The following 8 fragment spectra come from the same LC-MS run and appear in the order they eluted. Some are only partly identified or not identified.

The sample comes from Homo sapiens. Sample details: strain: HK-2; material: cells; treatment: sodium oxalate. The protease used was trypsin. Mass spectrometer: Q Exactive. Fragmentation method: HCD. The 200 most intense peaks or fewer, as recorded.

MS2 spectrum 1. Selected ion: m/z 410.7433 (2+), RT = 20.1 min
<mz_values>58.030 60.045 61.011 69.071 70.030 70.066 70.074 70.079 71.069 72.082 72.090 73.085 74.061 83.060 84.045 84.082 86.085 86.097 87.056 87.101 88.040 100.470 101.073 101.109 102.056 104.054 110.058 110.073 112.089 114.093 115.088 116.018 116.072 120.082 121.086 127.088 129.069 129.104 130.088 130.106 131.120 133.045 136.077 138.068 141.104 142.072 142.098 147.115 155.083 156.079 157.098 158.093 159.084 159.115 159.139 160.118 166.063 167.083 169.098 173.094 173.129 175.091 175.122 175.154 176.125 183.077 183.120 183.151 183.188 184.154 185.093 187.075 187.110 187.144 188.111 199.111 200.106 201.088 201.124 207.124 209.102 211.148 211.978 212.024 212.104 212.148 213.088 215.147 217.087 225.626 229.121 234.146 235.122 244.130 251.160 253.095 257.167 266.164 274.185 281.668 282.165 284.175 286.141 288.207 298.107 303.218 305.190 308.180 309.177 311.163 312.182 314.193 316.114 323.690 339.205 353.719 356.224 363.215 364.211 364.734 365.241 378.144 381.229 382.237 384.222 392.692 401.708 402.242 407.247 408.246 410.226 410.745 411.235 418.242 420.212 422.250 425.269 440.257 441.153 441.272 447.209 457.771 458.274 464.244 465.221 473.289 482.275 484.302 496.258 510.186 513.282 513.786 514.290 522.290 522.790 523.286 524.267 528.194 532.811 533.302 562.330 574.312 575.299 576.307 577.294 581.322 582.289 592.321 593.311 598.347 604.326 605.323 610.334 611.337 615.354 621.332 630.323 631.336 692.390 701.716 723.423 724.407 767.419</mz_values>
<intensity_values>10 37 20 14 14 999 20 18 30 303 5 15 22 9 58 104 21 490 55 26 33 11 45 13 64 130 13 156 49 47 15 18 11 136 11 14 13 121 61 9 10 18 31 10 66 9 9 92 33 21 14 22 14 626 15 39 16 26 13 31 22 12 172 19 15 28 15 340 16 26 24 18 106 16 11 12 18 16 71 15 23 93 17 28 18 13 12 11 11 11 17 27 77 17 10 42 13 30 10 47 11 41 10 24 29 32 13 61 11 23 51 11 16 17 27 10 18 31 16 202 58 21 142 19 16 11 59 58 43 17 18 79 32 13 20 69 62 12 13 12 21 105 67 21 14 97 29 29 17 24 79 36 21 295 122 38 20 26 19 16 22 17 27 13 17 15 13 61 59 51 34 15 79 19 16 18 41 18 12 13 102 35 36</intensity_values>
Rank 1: PLQTPHK
Estimated probability: 90%
Close rivals: none close
Modifications: none
Molecular formula: C37H61N11O10
Theoretical neutral mass: 819.4603 Da
Matched intensity: 38%
Observed mass: 819.472 Da
Order not fixed by the main ion series: none
Interpreted peaks:
70.07  immonium P
71.07  immonium P isotope
74.06  immonium T
84.05  immonium Q-NH3
84.08  immonium K-NH3
86.10  immonium L/I
87.10  immonium L/I isotope
101.07  immonium Q
101.11  immonium K
110.07  immonium H
129.10  y1-H2O
130.09  y1-NH3
130.11  y1-H2O isotope
147.12  y1
183.15  a2
184.15  a2 isotope
211.15  b2
266.16  y2-H2O
284.18  y2
339.21  b3
363.22  y3-H2O
381.23  y3
410.75  parent^2
422.25  b4-H2O
440.26  b4
482.28  y4
592.32  y5-H2O
593.31  y5-NH3
610.33  y5
611.34  y5 isotope
723.42  y6

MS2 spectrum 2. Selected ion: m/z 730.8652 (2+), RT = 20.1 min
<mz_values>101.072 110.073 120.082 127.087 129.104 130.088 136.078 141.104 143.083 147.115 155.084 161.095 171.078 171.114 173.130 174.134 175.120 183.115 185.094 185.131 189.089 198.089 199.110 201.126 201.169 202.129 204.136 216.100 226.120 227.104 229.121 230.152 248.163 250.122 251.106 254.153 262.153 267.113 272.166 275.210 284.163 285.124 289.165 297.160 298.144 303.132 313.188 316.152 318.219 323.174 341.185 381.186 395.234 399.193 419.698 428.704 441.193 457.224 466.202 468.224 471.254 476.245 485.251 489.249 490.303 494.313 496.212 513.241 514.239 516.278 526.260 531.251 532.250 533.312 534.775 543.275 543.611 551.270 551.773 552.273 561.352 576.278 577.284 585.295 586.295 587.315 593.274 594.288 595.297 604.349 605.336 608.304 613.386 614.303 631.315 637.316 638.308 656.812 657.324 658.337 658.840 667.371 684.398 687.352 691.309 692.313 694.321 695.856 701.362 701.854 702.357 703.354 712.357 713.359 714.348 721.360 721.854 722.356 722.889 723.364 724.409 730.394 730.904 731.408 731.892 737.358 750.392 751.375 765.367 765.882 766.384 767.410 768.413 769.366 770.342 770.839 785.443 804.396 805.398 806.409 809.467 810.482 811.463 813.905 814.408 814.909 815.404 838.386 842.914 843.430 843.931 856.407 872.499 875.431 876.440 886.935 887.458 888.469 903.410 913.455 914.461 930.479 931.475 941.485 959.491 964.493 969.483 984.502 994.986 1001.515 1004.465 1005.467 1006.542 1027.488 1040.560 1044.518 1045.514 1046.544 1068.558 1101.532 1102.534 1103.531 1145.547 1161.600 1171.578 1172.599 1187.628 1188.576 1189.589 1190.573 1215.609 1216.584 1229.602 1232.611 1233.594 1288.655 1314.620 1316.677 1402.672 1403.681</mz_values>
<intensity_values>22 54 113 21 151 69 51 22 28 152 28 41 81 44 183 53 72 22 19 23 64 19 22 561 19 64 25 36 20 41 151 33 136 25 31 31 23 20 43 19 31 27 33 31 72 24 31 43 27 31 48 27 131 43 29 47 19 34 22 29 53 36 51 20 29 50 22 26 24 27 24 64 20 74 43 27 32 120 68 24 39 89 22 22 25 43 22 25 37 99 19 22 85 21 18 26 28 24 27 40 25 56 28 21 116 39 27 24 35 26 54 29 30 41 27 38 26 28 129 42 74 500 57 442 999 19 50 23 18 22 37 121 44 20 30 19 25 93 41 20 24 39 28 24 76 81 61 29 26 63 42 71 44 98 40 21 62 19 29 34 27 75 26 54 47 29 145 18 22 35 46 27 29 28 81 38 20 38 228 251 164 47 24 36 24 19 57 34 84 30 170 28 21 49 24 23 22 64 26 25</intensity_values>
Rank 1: DISTNYYASQK[+43.0058]K
Estimated probability: 90%
Close rivals: none close
Modifications: carbamylation on K11
Molecular formula: C63H97N17O23
Theoretical neutral mass: 1459.6943 Da
Matched intensity: 21%
From protein: Endoplasmin (HSP90B1, P14625)
Observed mass: 1459.716 Da
Order not fixed by the main ion series: D1-I2, S9-Q10
Interpreted peaks:
101.07  immonium Q
129.10  y1-H2O
130.09  y1-NH3
136.08  immonium Y
147.12  y1
201.13  a2
202.13  a2 isotope
229.12  b2
285.12  int. STN-H2O
298.14  b3-H2O
303.13  int. STN
316.15  b3
318.22  y2
399.19  b4-H2O
457.22  y7-NH3^2
466.20  int. STNY
513.24  b5-H2O
516.28  y4-NH3
531.25  b5
532.25  b5 isotope
533.31  y4
587.32  y5-NH3
604.35  y5
608.30  y10-NH3^2
694.32  b6
750.39  y6-NH3
767.41  y6
768.41  y6 isotope
913.46  y7-NH3
914.46  y7-NH3 isotope
930.48  y7
931.48  y7 isotope
1027.49  y8-NH3
1044.52  y8
1045.51  y8 isotope
1232.61  y10
1314.62  b11

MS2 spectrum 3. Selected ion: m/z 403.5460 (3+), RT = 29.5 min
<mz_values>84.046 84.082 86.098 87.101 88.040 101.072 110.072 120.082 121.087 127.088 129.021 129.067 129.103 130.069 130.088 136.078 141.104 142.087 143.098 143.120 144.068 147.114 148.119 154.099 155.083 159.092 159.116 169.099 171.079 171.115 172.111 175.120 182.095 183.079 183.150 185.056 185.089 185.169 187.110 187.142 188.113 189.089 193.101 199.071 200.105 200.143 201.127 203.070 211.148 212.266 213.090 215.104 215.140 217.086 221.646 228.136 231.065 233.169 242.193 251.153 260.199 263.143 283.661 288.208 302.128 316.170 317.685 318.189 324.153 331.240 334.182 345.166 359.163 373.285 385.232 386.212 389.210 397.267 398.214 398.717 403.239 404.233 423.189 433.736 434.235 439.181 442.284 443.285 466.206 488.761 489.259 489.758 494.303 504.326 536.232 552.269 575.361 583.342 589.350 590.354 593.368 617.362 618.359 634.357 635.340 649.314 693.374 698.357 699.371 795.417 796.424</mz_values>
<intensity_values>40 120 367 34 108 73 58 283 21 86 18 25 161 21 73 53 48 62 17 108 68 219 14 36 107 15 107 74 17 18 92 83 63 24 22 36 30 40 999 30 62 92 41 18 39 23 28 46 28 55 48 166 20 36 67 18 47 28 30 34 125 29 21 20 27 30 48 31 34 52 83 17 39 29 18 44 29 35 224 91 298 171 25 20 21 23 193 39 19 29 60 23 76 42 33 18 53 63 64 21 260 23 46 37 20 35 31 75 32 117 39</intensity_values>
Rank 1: DVQAPDWHLK
Estimated probability: 99%
Close rivals: none close
Modifications: none
Molecular formula: C55H81N15O16
Theoretical neutral mass: 1207.5986 Da
Matched intensity: 44%
From protein: Neuroblast differentiation-associated protein AHNAK (AHNAK, Q09666)
Observed mass: 1207.616 Da
Order not fixed by the main ion series: D1-V2, W7-H8
Interpreted peaks:
84.05  immonium Q-NH3
84.08  immonium K-NH3
86.10  immonium L/I
87.10  immonium L/I isotope
88.04  a1
101.07  immonium Q
110.07  immonium H
129.10  y1-H2O
130.09  y1-NH3
147.11  y1
148.12  y1 isotope
159.09  immonium W
187.11  a2
188.11  a2 isotope
215.10  b2
260.20  y2
283.66  y4-NH3^2
389.21  y6-H2O^2
398.21  y6^2
398.72  y6^2 isotope
433.74  y7^2
434.24  y7^2 isotope
466.21  b8-H2O^2
488.76  y8-H2O^2
536.23  int. PDWH
583.34  y4
649.31  int. PDWHL
698.36  y5
795.42  y6
796.42  y6 isotope

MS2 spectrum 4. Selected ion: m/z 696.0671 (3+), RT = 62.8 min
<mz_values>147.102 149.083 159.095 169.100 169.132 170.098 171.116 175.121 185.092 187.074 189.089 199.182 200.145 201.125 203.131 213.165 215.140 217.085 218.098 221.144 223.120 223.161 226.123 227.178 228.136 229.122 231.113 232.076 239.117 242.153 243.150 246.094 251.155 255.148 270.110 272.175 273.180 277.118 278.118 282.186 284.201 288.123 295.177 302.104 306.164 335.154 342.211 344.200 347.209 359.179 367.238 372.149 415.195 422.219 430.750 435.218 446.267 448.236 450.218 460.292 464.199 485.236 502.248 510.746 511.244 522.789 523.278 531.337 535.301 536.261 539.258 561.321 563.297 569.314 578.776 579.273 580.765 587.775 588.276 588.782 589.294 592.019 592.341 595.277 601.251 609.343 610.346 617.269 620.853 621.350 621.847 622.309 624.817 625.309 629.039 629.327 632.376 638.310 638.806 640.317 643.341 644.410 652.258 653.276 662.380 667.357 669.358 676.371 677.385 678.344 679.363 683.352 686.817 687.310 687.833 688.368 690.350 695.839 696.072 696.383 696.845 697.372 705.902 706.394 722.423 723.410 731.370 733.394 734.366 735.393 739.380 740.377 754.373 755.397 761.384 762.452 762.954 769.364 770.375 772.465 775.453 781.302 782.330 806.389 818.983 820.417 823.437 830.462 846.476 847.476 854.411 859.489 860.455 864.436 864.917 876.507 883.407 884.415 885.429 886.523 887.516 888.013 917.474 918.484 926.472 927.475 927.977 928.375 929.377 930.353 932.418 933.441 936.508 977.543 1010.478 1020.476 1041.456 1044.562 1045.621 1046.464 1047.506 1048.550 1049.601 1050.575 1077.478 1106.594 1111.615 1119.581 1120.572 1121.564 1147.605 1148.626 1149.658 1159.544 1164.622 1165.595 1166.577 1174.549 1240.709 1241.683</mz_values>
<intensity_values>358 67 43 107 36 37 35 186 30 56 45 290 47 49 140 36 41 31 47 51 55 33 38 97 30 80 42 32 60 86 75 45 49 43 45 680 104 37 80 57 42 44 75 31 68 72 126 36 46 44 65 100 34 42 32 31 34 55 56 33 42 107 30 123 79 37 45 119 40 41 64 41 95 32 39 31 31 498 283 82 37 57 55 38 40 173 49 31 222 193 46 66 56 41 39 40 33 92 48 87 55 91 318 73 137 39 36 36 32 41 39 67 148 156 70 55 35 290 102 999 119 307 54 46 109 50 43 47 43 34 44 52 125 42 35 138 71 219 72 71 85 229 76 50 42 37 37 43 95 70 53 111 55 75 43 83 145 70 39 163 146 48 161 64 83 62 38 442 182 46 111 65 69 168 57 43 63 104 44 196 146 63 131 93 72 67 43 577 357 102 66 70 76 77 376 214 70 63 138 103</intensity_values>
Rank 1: SPQHILGLPVGQHIYLSAR
Estimated probability: 90%
Close rivals: none close
Modifications: none
Molecular formula: C95H152N28O25
Theoretical neutral mass: 2085.1483 Da
Matched intensity: 12%
From protein: NADH-cytochrome b5 reductase 3 (CYB5R3, P00387)
Observed mass: 2085.179 Da
Order not fixed by the main ion series: S1-P2, P9-V10, G11-Q12, Y15-A18
Interpreted peaks:
175.12  y1
185.09  b2
422.22  a4
450.22  b4
522.79  y9^2
535.30  a5
563.30  b5
592.02  y16^3
609.34  y5
610.35  y5 isotope
620.85  y11^2
621.35  y11^2 isotope
621.85  y11^2 2nd isotope
676.37  b6
677.39  y12^2
705.90  y13^2
722.42  y6
733.39  b7
762.45  y14^2
762.95  y14^2 isotope
818.98  y15^2
846.48  b8
847.48  b8 isotope
859.49  y7
1044.56  y9
1240.71  y11

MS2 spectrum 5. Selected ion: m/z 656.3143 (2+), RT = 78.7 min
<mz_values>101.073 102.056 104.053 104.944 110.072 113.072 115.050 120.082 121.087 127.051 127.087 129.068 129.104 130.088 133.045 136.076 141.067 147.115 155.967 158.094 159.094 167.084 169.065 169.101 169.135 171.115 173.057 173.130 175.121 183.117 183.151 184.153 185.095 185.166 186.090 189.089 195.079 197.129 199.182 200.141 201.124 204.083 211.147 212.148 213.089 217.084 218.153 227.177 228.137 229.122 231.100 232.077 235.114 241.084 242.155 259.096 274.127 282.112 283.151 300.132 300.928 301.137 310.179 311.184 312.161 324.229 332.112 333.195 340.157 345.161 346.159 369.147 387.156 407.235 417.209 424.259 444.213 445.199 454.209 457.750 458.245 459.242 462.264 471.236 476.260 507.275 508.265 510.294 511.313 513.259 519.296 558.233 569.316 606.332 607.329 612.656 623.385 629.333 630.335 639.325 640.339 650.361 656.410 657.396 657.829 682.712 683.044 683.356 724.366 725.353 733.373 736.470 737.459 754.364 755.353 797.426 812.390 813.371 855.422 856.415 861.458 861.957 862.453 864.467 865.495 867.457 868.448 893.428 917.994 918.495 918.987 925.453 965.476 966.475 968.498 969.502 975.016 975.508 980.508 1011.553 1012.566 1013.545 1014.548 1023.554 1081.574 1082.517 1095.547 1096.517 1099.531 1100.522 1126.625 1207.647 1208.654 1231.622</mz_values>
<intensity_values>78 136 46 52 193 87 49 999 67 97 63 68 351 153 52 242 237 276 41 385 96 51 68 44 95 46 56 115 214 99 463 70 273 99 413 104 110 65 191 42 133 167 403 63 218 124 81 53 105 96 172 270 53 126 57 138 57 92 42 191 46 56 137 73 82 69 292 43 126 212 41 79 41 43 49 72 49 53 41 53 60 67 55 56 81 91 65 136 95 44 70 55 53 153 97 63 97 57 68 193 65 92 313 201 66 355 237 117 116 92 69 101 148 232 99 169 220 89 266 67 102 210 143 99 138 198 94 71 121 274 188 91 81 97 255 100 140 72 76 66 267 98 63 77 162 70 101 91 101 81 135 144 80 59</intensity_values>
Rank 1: DPSSLSFNMWK
Estimated probability: 80%
Close rivals: none close
Observed mass: 1310.614 Da
Interpreted peaks:
104.05  immonium M
120.08  immonium F
121.09  immonium F isotope
129.10  y1-H2O
130.09  y1-NH3
147.12  y1
159.09  immonium W
185.10  a2
195.08  b2-H2O
213.09  b2
282.11  b3-H2O
333.20  y2
369.15  b4-H2O
387.16  b4
725.35  y5
812.39  y6
925.45  y7
1082.52  y9-NH3
1099.53  y9

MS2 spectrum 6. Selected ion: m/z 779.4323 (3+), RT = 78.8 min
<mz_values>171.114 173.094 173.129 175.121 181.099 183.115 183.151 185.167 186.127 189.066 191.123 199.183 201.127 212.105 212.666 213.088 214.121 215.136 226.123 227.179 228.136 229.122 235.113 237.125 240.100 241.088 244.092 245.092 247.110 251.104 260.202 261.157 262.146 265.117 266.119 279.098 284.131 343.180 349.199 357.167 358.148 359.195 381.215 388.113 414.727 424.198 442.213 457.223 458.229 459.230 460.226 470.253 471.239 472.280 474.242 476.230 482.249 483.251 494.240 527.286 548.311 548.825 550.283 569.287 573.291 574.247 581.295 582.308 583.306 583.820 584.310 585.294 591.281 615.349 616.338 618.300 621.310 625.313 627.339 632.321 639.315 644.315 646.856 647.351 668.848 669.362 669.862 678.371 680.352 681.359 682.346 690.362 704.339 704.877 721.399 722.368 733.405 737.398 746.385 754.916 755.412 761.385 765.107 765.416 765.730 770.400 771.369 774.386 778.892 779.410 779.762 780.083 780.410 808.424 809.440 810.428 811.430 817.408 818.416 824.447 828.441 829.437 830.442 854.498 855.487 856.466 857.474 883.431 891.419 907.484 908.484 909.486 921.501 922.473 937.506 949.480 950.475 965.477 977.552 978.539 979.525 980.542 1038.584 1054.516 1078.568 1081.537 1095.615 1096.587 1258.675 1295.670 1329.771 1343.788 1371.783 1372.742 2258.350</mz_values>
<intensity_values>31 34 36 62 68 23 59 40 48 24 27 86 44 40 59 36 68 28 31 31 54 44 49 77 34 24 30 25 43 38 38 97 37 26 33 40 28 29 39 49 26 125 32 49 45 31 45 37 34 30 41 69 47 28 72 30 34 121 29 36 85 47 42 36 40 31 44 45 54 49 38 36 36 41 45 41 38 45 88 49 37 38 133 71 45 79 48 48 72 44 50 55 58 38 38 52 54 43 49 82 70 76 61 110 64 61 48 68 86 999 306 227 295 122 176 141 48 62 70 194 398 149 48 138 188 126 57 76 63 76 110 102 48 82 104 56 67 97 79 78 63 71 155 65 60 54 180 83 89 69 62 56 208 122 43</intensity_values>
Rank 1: LK[+43.0058]RPIELSDYIHPVC[+57.0215]LPDK
Estimated probability: 20%
Close rivals: [+43.0058]-LKRPIELSDYIHPVC[+57.0215]LPDK (confidence 5%)
Observed mass: 2335.275 Da
Interpreted peaks (best match):
359.20  y3
472.28  y4
474.24  y8-H2O^2
483.25  y8^2
548.31  b9^2
621.31  y10^2
754.92  b12^2
755.41  b12^2 isotope
810.43  y7-H2O
811.43  y7-H2O isotope
828.44  y7
965.48  y8
980.54  b16-H2O^2
1078.57  y9
1095.62  b9
1258.68  b10
1371.78  b11

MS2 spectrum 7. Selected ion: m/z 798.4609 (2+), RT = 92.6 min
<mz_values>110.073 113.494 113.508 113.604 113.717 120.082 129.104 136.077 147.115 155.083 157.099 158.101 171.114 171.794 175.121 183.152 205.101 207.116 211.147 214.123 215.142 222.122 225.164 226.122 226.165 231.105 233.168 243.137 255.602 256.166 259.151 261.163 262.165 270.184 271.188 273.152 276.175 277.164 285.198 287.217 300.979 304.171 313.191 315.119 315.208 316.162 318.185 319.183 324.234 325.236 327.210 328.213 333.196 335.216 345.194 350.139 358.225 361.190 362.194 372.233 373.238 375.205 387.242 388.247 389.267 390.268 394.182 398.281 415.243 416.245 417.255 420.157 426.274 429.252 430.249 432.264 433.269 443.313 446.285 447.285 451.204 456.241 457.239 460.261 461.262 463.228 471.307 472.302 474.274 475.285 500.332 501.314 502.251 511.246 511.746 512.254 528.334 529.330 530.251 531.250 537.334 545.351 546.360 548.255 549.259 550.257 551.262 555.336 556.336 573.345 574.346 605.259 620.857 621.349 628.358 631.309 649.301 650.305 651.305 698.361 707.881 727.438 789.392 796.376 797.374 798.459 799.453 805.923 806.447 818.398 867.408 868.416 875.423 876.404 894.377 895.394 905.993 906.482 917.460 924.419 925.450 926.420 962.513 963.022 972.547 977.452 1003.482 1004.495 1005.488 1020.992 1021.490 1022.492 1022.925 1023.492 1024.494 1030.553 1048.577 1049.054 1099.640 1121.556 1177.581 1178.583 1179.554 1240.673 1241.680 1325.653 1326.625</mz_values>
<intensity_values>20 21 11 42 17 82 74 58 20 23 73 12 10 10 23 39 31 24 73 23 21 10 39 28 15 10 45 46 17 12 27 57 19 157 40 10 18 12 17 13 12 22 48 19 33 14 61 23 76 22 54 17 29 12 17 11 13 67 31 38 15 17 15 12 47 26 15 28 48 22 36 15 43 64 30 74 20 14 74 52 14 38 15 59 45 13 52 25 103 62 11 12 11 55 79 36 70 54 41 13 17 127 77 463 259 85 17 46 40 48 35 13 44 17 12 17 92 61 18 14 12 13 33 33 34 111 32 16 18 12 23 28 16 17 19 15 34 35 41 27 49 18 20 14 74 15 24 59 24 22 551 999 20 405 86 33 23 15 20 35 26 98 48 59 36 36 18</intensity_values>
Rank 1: no reliable match
Observed mass: 1594.907 Da

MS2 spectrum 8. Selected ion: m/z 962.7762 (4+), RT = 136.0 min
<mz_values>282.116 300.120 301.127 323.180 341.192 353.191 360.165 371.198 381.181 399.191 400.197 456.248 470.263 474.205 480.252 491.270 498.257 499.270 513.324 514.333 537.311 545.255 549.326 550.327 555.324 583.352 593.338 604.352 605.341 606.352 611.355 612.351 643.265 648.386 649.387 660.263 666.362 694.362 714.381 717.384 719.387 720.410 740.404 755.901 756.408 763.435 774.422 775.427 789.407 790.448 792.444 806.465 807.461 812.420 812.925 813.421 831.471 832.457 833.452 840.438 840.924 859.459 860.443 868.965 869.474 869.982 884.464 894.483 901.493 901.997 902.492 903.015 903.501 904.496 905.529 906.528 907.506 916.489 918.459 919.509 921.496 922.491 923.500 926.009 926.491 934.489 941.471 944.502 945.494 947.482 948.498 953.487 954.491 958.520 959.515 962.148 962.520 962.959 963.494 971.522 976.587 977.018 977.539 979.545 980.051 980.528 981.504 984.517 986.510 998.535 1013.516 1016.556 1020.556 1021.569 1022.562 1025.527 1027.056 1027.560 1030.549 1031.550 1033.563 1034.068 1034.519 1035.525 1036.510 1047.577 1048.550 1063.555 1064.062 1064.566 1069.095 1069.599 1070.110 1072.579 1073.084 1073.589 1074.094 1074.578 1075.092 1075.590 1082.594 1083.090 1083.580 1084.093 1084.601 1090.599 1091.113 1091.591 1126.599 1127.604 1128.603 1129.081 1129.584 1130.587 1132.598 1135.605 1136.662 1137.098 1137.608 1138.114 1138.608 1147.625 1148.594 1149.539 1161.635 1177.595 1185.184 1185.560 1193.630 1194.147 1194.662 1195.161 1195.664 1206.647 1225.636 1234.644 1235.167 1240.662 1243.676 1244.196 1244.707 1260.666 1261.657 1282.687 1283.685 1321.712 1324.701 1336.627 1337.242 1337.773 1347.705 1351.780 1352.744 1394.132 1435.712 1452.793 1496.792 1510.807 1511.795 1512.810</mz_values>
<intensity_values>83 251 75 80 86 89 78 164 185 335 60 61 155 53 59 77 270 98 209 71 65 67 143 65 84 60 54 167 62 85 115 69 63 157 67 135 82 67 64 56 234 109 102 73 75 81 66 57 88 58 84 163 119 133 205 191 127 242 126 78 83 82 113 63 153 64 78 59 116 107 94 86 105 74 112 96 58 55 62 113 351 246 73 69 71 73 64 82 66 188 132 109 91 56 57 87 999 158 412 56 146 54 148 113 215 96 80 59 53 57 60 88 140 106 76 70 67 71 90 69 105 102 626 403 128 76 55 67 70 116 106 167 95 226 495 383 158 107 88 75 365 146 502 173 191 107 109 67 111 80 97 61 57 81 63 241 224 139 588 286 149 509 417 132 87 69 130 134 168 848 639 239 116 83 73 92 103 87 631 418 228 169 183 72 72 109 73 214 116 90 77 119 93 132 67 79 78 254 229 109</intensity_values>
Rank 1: none found
Observed mass: 3847.076 Da